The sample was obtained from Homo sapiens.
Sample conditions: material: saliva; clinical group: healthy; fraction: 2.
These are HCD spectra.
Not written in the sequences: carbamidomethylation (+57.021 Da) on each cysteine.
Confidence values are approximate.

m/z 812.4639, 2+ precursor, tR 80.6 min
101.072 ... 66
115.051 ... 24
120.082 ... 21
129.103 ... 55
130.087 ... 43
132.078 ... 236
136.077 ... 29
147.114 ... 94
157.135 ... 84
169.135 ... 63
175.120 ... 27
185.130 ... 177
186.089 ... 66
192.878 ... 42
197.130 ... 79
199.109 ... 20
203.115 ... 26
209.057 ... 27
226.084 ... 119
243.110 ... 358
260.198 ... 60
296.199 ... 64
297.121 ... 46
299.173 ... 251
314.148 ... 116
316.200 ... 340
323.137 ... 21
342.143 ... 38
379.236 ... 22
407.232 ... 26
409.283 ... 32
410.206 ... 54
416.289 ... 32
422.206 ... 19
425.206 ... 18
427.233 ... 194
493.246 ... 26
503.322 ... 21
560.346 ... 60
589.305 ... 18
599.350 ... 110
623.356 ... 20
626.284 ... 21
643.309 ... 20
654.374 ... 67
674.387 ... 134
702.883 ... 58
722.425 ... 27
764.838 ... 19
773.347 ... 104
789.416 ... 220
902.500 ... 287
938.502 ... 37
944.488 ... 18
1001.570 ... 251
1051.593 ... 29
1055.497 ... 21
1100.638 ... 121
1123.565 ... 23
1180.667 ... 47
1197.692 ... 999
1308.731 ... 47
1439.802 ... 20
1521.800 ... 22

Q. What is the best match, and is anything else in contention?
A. IANQPVVIDNGSGVIK
Assignment confidence: 0.99
Competing matches: none found

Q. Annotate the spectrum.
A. 101.07 Imm-Q, 129.10 y1-H2O, 130.09 y1-NH3, 147.11 y1, 157.14 a2, 169.14 int PV-CO, 185.13 b2, 186.09 int AN, 197.13 int PV, 243.11 int NQ, 260.20 y2, 296.20 int PVV, 299.17 b3, 314.15 int ANQ, 409.28 int PVVI, 410.21 b4-NH3, 416.29 y4, 427.23 b4, 503.32 y5, 560.35 y6, 599.35 y12++, 623.36 b6, 654.37 y13-H2O++, 674.39 y7, 722.43 b7, 789.42 y8, 902.50 y9, 1001.57 y10, 1100.64 y11, 1180.67 y12-NH3, 1197.69 y12, 1308.73 y13-NH3, 1439.80 y14